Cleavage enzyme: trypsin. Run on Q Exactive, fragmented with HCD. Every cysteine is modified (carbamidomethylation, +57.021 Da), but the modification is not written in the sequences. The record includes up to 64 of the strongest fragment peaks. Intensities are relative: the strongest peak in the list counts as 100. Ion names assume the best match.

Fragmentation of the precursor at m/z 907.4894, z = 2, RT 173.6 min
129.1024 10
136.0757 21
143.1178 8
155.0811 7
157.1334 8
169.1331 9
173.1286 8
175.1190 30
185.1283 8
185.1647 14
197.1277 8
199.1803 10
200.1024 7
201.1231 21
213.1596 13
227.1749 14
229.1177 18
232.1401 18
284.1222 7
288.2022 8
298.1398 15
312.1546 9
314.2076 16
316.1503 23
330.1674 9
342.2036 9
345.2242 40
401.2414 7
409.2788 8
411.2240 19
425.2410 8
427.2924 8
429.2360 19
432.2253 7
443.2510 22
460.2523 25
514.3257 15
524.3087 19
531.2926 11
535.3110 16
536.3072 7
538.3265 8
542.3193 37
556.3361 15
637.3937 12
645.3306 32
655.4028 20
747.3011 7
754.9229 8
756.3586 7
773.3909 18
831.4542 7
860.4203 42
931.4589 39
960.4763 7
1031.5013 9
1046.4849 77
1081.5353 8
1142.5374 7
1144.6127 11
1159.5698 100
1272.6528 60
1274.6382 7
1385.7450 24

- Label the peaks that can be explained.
  175.1190 = y1 +R, 288.2022 = y2 +L, 345.2242 = y3 +G, 460.2523 = y4 +N[+0.9840], 645.3306 = y6 +GQ, 773.3909 = y7 +Q, 860.4203 = y8 +S, 931.4589 = y9 +A, 1046.4849 = y10 +D, 1159.5698 = y11 +L, 1272.6528 = y12 +I, 1385.7450 = y13 +L, 229.1177 = b2 +VE, 316.1503 = b3 +S, 429.2360 = b4 +L, 542.3193 = b5 +L, 655.4028 = b6 +I, 756.3586 = y7-17, 1142.5374 = y11-17, 298.1398 = b3-18, 411.2240 = b4-18, 524.3087 = b5-18, 637.3937 = b6-18, 201.1231 = a2, 401.2414 = a4, 514.3257 = a5, 199.1803 = internal-LL-28, 227.1749 = internal-LL, 312.1546 = internal-ESL-18, 314.2076 = internal-SLL, 330.1674 = internal-ESL, 342.2036 = internal-ILD, 427.2924 = internal-SLLI, 443.2510 = internal-ESLL

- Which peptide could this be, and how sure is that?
  VESLLILDASQGQN[+0.9840]GLR
Chance of being right: 0.99
Lower-ranked matches: n/a